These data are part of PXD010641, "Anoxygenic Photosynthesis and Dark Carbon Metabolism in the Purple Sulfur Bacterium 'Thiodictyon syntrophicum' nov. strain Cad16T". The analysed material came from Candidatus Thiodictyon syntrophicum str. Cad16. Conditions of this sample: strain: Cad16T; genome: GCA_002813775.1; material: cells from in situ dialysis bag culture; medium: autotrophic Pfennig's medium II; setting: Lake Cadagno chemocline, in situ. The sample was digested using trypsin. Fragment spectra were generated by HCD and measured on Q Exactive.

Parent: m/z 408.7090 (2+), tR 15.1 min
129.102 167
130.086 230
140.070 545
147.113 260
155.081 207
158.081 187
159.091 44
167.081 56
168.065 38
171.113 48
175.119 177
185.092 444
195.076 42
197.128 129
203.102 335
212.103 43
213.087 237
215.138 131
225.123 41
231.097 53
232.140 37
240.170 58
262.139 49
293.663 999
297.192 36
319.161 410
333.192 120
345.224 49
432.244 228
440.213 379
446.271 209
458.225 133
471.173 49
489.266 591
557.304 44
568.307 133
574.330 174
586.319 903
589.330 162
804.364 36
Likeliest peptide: ETPGLGDK (confident)
Elemental formula: C34H57N9O14 | Calculated mass: 815.4025 Da | Precursor mass error: +1.2 ppm | Explained intensity: 64% | Protein: Ion-translocating oxidoreductase complex subunit G (rnfG, A0A2K8UFE3) | Species: Candidatus Thiodictyon | Order not fixed by the main ion series: E1-T2
Fragment ions:
| m/z | ion |
|---|---|
| 129.102 | y1-H2O |
| 130.086 | y1-NH3 |
| 147.113 | y1 |
| 155.081 | int PG |
| 171.113 | int GL |
| 203.102 | a2 |
| 213.087 | b2-H2O |
| 231.097 | b2 |
| 262.139 | y2 |
| 293.663 | y6 2+ |
| 319.161 | y3 |
| 432.244 | y4 |
| 440.213 | int PGLGD |
| 489.266 | y5 |
| 568.307 | y6-H2O |
| 586.319 | y6 |